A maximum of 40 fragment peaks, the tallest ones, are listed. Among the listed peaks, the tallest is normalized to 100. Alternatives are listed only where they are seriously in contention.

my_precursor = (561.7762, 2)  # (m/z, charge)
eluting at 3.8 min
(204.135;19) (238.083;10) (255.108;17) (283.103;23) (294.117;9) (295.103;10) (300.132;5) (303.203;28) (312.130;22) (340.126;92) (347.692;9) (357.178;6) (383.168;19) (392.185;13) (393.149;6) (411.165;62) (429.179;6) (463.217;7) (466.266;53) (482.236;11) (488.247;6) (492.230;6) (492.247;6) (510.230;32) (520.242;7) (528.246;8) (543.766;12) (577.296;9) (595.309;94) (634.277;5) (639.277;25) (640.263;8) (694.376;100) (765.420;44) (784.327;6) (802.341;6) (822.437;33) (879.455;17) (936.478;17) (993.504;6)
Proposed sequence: EGGGGAVEYVGK
Chance of being right: 99%
Molecular formula: C48H75N13O18; Precursor error: +2.3 ppm; Explained intensity: 80%; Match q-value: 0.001; From protein: Uncharacterized protein (CHGG_01393, Q2HEG1); Protein positions: 143-154; Protein's organism: Chaetomium globosum
Assigned peaks:
| m/z | ion |
|---|---|
| 694.376 | y6 |
| 595.309 | y5 |
| 340.126 | b5-H2O |
| 411.165 | b6-H2O |
| 466.266 | y4 |
| 765.420 | y7 |
| 822.437 | y8 |
| 510.230 | b7-H2O |
| 303.203 | y3 |
| 639.277 | b8-H2O |
| 283.103 | b4-H2O |
| 204.135 | y2 |
| 936.478 | y10 |
| 879.455 | y9 |
| 347.692 | y6²⁺ |
| 577.296 | y5-H2O |
| 528.246 | b7 |
| 463.217 | int(AVEY) |
| 429.179 | b6 |
| 993.504 | y11 |
| 488.247 | y11-H2O²⁺ |
| 357.178 | int(GAVE) |
| 802.341 | b9-H2O |

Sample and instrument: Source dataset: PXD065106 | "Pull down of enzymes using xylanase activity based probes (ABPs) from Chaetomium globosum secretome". Sample origin: Chaetomium globosum. The sample: material: secretome; medium: Mandels medium with 10 g/L arabinoxylan; extract: streptavidin bead pull-down, tryptic digest. Digestion enzyme: trypsin. The instrument used was timsTOF HT.